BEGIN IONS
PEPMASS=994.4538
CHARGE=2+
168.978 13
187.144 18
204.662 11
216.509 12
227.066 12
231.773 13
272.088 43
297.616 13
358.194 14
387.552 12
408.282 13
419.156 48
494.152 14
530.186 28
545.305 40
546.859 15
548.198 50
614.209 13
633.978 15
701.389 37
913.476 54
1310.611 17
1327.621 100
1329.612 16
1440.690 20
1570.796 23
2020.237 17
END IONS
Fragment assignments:
m/z 545.305: y4
m/z 701.389: y6 +GV
m/z 913.476: y8 +PD
m/z 1327.621: y12
m/z 1440.690: y13 +I
m/z 272.088: b2 +[Formyl]-NE
m/z 419.156: b3 +F
m/z 548.198: b4 +E
m/z 1310.611: y12-NH3
m/z 530.186: b4-H2O
First choice: [Formyl]-NEFEIGENNPDGVLQER
Chance of being right: 0.40
Observed mass: 1986.893 Da

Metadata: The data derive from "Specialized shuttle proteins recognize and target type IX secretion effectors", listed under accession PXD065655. Biological source: Flavobacterium johnsoniae. Experimental condition: strain: CJ1827 (streptomycin-resistant derivative of ATCC 17061); material: cell lysate; medium: Casitone Yeast Extract (CYE); extract: anti-GFP co-immunoprecipitation after DSSO cross-linking. Protease used: trypsin. What were the spectra measured on? Q Exactive Plus. The peak lists were processed by MaxQuant, which moves fragments of known charge to their 1+ m/z.